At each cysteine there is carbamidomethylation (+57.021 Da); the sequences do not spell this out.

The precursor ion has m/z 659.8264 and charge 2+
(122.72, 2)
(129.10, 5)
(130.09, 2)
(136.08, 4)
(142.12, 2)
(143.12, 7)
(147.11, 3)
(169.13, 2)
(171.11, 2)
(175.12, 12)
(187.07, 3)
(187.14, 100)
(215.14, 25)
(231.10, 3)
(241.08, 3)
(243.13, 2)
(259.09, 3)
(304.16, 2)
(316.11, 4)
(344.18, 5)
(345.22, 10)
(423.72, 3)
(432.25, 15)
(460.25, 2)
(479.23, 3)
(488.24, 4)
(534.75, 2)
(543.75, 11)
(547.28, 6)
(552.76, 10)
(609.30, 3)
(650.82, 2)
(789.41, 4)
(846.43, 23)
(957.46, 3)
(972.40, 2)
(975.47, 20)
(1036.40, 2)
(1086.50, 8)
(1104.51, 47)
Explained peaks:
- y1, 175.12
- y2, 304.16
- y3, 432.25
- y4, 547.28
- y6, 789.41
- y7, 846.43
- y7^2, 423.72
- y8, 975.47
- y8^2, 488.24
- y9, 1104.51
- y9^2, 552.76
- y10^2, 609.30
- b2, 215.14
- b3, 344.18
- y8-H2O, 957.46
- y8-H2O^2, 479.23
- y9-H2O, 1086.50
- y9-H2O^2, 543.75
- a2, 187.14
- parent-H2O^2, 650.82
- internal-EG, 187.07
- internal-EE-CO, 231.10
- internal-EE-H2O, 241.08
- internal-IE, 243.13
- internal-EE, 259.09
- internal-EEG, 316.11
Candidate sequences:
* TIEEGELDKER (prob. 99%)
Monoisotopic mass: 1317.6412 Da | Intensity explained: 87% | Termini: one end was not made by the enzyme | Residues the ladder does not order: E6-L7

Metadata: organism=Mus musculus. Sample conditions: strain: C57BL/6J; material: quadriceps muscle; extract: multiplexed kinase inhibitor bead enrichment. The proteins underwent trypsin digestion. Instrument used: Q Exactive HF. Fragmentation used: HCD.